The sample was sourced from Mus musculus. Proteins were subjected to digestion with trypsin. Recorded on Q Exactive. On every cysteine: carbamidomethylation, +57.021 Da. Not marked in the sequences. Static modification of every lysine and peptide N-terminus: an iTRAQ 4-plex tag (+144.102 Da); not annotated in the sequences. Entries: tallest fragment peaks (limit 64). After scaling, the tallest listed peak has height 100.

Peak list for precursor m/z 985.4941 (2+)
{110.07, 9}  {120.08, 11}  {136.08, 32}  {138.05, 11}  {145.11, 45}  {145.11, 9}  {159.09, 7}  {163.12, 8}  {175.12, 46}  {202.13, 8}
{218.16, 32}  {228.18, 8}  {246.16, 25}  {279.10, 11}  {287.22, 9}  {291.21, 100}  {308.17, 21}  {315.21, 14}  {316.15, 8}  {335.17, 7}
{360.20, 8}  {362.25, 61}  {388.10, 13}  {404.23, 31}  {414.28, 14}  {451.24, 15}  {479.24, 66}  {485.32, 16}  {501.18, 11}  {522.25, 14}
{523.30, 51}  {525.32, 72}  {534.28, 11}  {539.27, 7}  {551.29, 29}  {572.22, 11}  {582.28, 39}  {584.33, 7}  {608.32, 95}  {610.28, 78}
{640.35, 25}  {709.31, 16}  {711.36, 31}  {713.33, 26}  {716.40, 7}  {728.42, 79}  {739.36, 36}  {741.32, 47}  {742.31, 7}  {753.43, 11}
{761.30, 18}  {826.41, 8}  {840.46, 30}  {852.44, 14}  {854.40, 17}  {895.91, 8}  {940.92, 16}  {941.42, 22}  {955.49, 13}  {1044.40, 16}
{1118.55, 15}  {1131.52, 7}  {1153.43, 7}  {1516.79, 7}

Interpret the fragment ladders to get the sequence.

The neutral mass is 1968.974 Da for the 2+ precursor at m/z 985.4941.

Start at 19.018 (water plus a proton) and follow the y series from the C-terminus:
y1 291.21: +272.19 = K(+144.10)
y2 362.25: +71.04 = A
y3 525.32: +163.07 = Y
y4 640.35: +115.03 = D
y5 753.43: +113.08 = L/I
y6 840.46: +87.03 = S
y7 955.49: +115.03 = D
y8 1118.55: +163.06 = Y
Last y ion to MH+: 851.43 = an unread stretch

b ions: N-terminus first, starting mass one proton (1.007):
b1 246.16: +245.15 = T with the terminal +144.10
b3 404.23: +158.07 = possibly A + S, or G + T
b4 551.29: +147.06 = F
b5 608.32: +57.03 = G
b6 739.36: +131.04 = M
b7 852.44: +113.08 = L/I

Sequence with mass gaps: T[158.07 Da]FGMLYDSLDYAK. L = Leu or Ile.

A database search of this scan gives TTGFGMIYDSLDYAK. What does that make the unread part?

- TG: calculated 158.069, observed 158.07
The whole peptide comes to 1968.975 Da, against 1968.974 measured.

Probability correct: 0.99
Peak identities:
| m/z | ion |
|---|---|
| 291.21 | y1 |
| 608.32 | b5 |
| 525.32 | y3 |
| 362.25 | y2 |
| 523.30 | a4 |
| 145.11 | cleaved tag |
| 739.36 | b6 |
| 136.08 | imm. Y |
| 218.16 | a1 |
| 404.23 | b3 |
| 711.36 | a6 |
| 840.46 | y6 |
| 551.29 | b4 |
| 640.35 | y4 |
| 246.16 | b1 |
| 854.40 | y14-17^2+ |
| 1118.55 | y8 |
| 852.44 | b7 |
| 955.49 | y7 |
| 753.43 | y5 |
| 120.08 | imm. F |
| 279.10 | internal-YD |
| 316.15 | internal-DSL |